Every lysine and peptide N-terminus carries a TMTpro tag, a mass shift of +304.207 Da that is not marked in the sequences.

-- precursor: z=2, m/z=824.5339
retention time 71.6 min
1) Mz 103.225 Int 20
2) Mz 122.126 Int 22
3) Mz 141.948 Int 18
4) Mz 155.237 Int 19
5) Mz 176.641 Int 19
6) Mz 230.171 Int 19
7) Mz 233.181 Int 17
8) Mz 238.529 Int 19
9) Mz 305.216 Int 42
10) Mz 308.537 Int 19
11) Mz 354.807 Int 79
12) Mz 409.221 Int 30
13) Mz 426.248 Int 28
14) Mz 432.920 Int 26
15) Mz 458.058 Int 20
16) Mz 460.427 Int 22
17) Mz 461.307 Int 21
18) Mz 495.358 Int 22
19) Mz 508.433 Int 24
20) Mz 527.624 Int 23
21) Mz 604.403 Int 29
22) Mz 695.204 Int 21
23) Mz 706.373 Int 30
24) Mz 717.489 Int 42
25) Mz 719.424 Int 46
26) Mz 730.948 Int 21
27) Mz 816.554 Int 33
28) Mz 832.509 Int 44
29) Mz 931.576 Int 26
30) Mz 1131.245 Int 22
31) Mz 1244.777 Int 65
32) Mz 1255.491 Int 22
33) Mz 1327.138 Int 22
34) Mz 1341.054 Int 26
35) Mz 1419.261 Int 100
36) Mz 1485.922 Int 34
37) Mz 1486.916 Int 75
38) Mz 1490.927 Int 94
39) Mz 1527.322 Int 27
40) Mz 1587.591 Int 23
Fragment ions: tag ion = 305.216, y4-NH3 = 409.221, y4 = 426.248, b3 = 604.403, b4 = 717.489, y7 = 719.424, b5 = 816.554, y8 = 832.509, y9 = 931.576, y12 = 1244.777
Sequence: VSLLVLPPVPGPR (0.99)
PTMs: only the fixed ones
Elemental formula: C72[13C]7H135N17[15N]2O18
Mass error: +7.5 ppm
Bonds covered: 6 of 12
Protein's organism: Mus musculus
Precursor neutral mass: 1647.053 Da
Residues the ladder does not order: S2-L3, P7-V9, P10-R13

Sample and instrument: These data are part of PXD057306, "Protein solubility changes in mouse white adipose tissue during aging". The sample comes from Mus musculus. The sample: run type: fraction series; material: white adipose tissue; fraction: basic pH reverse phase fraction 12. The proteins were cleaved with trypsin. Recorded with HCD fragmentation (instrument: Q Exactive HF).